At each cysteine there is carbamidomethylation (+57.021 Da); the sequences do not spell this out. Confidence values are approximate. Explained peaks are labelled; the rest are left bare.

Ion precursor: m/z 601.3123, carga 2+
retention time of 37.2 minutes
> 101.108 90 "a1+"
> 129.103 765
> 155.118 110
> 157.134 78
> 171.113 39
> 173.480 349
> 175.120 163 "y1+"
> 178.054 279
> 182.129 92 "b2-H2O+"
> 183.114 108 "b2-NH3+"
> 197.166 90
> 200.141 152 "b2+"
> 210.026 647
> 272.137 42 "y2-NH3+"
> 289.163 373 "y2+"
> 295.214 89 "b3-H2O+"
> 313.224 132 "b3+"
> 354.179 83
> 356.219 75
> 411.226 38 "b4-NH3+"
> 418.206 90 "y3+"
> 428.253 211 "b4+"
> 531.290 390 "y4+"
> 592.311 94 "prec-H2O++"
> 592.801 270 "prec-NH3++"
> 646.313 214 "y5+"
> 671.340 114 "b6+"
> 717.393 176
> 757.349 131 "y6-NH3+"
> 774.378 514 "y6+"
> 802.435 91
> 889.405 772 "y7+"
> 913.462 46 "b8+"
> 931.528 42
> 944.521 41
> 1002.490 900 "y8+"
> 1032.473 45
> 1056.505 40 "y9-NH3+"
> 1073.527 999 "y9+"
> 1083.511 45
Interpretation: KALDQDIENR
Estimated confidence: 99%
Chemical formula: C49H84N16O19; Precursor mass error: +0.2 ppm; Intensity explained: 67%; Backbone bonds with an ion: 9 of 9; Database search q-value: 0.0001; Protein: ATP synthase subunit alpha (atpA, Q72E02); Residues: 479-488; Protein's organism: Nitratidesulfovibrio vulgaris; Precursor neutral mass: 1200.610 Da; Order not fixed by the main ion series: none

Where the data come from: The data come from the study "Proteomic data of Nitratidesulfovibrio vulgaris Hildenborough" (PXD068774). This sample is of Nitratidesulfovibrio vulgaris str. Hildenborough origin. Sample conditions: strain: Hildenborough DSM 644; material: whole cell pellet; treatment: no sulfamethoxazole; dose: 0 µM; medium: hydrogen, acetate, sulfate; time: day 31, late stationary phase; extract: tryptic digest of crude extract. Cleavage enzyme: trypsin. Fragment spectra were generated by HCD and measured on Orbitrap Fusion.